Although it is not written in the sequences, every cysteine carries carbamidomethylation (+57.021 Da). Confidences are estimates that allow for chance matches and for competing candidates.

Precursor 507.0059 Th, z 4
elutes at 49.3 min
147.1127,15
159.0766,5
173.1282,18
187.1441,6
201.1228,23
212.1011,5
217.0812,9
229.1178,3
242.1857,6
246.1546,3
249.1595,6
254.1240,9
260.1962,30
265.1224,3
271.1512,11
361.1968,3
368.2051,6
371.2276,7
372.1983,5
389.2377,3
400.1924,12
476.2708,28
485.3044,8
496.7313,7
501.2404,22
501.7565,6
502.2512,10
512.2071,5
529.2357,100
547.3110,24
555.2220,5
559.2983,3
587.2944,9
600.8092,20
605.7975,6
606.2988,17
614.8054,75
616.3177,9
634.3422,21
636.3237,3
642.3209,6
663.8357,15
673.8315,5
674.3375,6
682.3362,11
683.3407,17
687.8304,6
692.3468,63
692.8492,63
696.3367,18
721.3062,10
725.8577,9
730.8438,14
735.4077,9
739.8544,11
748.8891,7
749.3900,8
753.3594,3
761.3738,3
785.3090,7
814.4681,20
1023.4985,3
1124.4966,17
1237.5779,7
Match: NREELGFRPEYSASQ(+0.98)LK - secure, 99%
Chemical formula: C88H137N25O30
Monoisotopic mass: 2023.9963 Da
Precursor mass error: -0.9 ppm
Protein: Poly [ADP-ribose] polymerase 1 (PARP1, P09874)
Species: Homo sapiens
Identified fragments:
* 529.2357 = b4
* 614.8054 = b10(2+)
* 692.8492 = y12(2+) iso1
* 692.3468 = y12(2+)
* 260.1962 = y2
* 476.2708 = y4
* 547.3110 = y5
* 501.2404 = a4
* 634.3422 = y6
* 696.3367 = b11(2+)
* 606.2988 = b10-NH3(2+)
* 683.3407 = y12-H2O(2+)
* 147.1127 = y1
* 663.8357 = y11(2+)
* 730.8438 = b12-H2O(2+)
* 400.1924 = b3
* 739.8544 = b12(2+)
* 271.1512 = b2
* 217.0812 = int SQ(+0.98)
* 254.1240 = b2-NH3
* 749.3900 = y13(2+) iso1
* 748.8891 = y13(2+)
* 371.2276 = y3-H2O
* 605.7975 = b10-H2O(2+)
* 687.8304 = b11-NH3(2+)
* 642.3209 = b5
* 501.7565 = b8(2+)
* 242.1857 = y2-H2O
* 372.1983 = a3
* 512.2071 = b4-NH3
* 159.0766 = int SA
* 361.1968 = int GFR
* 389.2377 = y3
* 265.1224 = b4(2+)
* 1023.4985 = y9

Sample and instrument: The sample was sourced from Homo sapiens. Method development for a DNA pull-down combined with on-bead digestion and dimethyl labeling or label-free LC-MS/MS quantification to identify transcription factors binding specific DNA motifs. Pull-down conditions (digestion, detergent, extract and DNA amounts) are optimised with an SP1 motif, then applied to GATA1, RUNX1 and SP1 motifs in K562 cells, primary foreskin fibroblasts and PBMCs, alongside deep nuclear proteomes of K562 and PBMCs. Conditions of this sample: method: label-free. The digesting enzyme was trypsin. These are HCD spectra.